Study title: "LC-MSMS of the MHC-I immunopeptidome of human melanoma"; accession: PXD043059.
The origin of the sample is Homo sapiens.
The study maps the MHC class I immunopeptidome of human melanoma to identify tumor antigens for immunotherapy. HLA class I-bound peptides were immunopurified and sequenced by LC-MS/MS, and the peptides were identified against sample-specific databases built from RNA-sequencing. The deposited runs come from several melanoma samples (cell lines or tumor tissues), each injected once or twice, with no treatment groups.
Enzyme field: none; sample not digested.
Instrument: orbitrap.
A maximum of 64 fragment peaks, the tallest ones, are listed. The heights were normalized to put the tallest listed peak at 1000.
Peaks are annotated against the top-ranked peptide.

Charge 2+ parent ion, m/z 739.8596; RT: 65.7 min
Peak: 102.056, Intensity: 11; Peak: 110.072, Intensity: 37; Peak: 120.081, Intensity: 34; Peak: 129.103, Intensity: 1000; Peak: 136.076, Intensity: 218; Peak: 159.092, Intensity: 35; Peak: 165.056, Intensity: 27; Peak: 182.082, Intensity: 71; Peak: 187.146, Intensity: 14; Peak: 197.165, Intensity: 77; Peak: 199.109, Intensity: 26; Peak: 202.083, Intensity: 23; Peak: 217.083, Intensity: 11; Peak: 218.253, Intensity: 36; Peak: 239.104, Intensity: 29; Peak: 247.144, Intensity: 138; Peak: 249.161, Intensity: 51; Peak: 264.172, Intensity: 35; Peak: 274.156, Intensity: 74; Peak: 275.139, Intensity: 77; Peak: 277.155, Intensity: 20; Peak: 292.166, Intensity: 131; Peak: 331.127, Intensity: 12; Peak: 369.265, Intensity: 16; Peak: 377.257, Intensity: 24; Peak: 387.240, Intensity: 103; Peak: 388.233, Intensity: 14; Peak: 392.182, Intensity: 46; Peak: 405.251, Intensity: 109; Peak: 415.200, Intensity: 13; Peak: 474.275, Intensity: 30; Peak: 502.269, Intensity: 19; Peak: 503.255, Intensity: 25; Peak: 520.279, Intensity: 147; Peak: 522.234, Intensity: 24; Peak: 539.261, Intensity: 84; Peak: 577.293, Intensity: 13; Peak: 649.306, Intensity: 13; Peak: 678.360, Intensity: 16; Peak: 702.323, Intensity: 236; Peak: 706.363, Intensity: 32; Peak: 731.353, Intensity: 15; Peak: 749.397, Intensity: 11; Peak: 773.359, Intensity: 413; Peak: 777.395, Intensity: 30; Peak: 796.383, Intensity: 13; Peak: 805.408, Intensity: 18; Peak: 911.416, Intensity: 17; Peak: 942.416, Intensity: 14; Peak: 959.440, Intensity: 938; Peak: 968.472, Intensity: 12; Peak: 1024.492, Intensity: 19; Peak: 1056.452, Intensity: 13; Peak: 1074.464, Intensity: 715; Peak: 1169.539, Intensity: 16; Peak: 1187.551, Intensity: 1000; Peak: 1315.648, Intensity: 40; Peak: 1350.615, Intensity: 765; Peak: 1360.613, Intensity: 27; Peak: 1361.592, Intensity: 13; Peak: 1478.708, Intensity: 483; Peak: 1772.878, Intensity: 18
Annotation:
| m/z | ion |
|---|---|
| 182.082 | y1 |
| 239.104 | y2 |
| 539.261 | y5 |
| 702.323 | y6 |
| 773.359 | y7 |
| 959.440 | y8 |
| 1074.464 | y9 |
| 1187.551 | y10 |
| 1350.615 | y11 |
| 292.166 | b2 |
| 405.251 | b3 |
| 520.279 | b4 |
| 706.363 | b5 |
| 777.395 | b6 |
| 522.234 | y5-NH3 |
| 942.416 | y8-NH3 |
| 1056.452 | y9-H2O |
| 1169.539 | y10-H2O |
| 274.156 | b2-H2O |
| 275.139 | b2-NH3 |
| 387.240 | b3-H2O |
| 502.269 | b4-H2O |
| 503.255 | b4-NH3 |
| 264.172 | a2 |
| 377.257 | a3 |
| 678.360 | a5 |
| 749.397 | a6 |
| 731.353 | p-NH3^2 |
| 1478.708 | p |
| 202.083 | int. SGG |
| 249.161 | int. YL-CO |
| 277.155 | int. YL |
| 392.182 | int. YLD |
| 415.200 | int. LDW |
| 577.293 | int. WAYR |
| 136.076 | imm(Y) |
| 159.092 | imm(W) |
Candidate sequences:
* KYLDWAYRSGGY (confidence 99%)
Elemental formula: C70H95N17O19
Monoisotopic mass: 1477.6990 Da
Matched intensity: 78%
From protein: U3 small nucleolar RNA-associated protein 6 homolog (UTP6, Q9NYH9)
Position in protein: 479-490
Organism: Homo sapiens
Order not shown by the fragments: R8-G10